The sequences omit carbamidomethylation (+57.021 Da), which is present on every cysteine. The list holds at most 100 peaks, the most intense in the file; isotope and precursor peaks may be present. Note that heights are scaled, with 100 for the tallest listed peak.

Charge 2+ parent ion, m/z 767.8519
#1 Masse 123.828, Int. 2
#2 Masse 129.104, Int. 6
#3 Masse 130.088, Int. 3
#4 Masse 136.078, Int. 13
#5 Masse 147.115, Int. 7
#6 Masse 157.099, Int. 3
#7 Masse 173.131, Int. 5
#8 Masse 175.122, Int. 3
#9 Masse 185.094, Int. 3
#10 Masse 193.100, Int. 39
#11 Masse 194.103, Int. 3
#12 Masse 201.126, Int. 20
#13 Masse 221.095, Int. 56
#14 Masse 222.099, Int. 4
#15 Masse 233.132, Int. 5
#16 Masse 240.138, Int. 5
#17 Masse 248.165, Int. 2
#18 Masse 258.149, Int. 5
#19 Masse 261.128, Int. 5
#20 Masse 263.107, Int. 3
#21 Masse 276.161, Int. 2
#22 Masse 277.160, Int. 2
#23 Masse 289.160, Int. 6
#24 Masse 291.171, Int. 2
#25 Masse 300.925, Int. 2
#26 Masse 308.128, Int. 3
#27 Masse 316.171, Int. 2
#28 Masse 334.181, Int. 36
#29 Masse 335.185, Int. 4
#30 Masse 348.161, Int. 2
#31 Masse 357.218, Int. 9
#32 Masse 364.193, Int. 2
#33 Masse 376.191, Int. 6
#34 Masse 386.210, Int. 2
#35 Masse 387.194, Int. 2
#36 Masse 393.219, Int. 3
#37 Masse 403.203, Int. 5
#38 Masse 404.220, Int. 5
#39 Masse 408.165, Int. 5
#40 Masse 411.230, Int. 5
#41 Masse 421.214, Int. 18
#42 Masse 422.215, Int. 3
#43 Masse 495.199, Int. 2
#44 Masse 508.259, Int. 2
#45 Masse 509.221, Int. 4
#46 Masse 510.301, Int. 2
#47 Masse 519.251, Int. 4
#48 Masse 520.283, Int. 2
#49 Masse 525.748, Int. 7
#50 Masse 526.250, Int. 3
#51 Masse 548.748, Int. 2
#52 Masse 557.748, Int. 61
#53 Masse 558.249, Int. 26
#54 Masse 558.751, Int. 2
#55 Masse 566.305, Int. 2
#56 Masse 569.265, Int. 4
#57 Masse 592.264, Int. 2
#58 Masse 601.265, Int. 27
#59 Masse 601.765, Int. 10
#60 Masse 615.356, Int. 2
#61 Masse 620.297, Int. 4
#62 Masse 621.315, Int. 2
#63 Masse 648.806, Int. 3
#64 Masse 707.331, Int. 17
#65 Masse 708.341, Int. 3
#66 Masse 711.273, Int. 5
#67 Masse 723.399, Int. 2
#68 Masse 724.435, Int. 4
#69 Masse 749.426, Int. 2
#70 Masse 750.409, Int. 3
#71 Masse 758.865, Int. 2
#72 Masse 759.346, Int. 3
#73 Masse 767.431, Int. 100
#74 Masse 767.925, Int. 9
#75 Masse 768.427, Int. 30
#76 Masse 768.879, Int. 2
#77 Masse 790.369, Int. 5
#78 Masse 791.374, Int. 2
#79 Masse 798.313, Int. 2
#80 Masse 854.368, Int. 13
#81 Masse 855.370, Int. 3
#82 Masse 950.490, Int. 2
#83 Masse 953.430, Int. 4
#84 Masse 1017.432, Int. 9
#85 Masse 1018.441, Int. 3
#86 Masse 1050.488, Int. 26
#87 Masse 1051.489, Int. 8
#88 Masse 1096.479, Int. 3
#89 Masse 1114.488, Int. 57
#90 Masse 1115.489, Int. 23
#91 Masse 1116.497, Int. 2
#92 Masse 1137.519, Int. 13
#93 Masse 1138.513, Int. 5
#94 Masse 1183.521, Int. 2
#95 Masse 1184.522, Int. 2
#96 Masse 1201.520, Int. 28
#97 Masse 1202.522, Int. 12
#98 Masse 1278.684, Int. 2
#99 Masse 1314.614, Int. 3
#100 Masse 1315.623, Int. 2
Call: GYLSPYM(ox)STDQEK
Confidence: 0.99
Lower-ranked matches: nothing close
Calculated mass: 1533.6657 Da; Precursor mass error: +15.3 ppm; Explained intensity: 75%; Bonds covered: 11 of 12; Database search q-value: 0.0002; Measured neutral mass: 1533.689 Da; Order not shown by the fragments: G1-Y2
Peaks accounted for: 147.115 is y1, 276.161 is y2, 404.220 is y3, 519.251 is y4, 620.297 is y5, 707.331 is y6, 854.368 is y7, 1017.432 is y8, 509.221 is y8(2+), 1114.488 is y9, 557.748 is y9(2+), 1201.520 is y10, 601.265 is y10(2+), 1314.614 is y11, 221.095 is b2, 334.181 is b3, 421.214 is b4, 129.104 is y1-H2O, 130.088 is y1-NH3, 258.149 is y2-H2O, 386.210 is y3-H2O, 387.194 is y3-NH3, 790.369 is y7-CH4SO, 953.430 is y8-CH4SO, 1050.488 is y9-CH4SO, 1096.479 is y9-H2O, 525.748 is y9-CH4SO(2+), 548.748 is y9-H2O(2+), 1137.519 is y10-CH4SO, 1183.521 is y10-H2O, 569.265 is y10-CH4SO(2+), 592.264 is y10-H2O(2+), 648.806 is y11-H2O(2+), 316.171 is b3-H2O, 403.203 is b4-H2O, 193.100 is a2, 393.219 is a4, 157.099 is SP-CO internal, 173.131 is LS-CO internal, 185.094 is SP internal, 201.126 is LS internal, 233.132 is PY-CO internal, 261.128 is PY internal, 277.160 is YL internal, 348.161 is SPY internal, 364.193 is YLS internal, 408.165 is PYM(ox) internal, 495.199 is SPYM(ox) internal, 711.273 is PYM(ox)STD internal, 136.078 is immonium Y, 194.103 is a2 isotope, 222.099 is b2 isotope, 335.185 is b3 isotope, 422.215 is b4 isotope, 526.250 is y9-CH4SO(2+) isotope, 558.249 is y9(2+) isotope, 558.751 is y9(2+) 2nd isotope, 601.765 is y10(2+) isotope, 708.341 is y6 isotope, 791.374 is y7-CH4SO isotope, 855.370 is y7 isotope, 1018.441 is y8 isotope, 1051.489 is y9-CH4SO isotope, 1115.489 is y9 isotope, 1116.497 is y9 2nd isotope, 1138.513 is y10-CH4SO isotope, 1184.522 is y10-H2O isotope, 1202.522 is y10 isotope, 1315.623 is y11 isotope

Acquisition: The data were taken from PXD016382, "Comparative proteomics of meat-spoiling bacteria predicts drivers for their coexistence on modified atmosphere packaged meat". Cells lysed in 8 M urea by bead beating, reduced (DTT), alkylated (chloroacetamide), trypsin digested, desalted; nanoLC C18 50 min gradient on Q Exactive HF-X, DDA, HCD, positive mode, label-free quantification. Sample details: material: bacterial cells; medium: meat simulation medium; time: exponential growth phase. The digestion used trypsin. The fragmentation method was HCD, and the measurements were made on Q Exactive HF-X.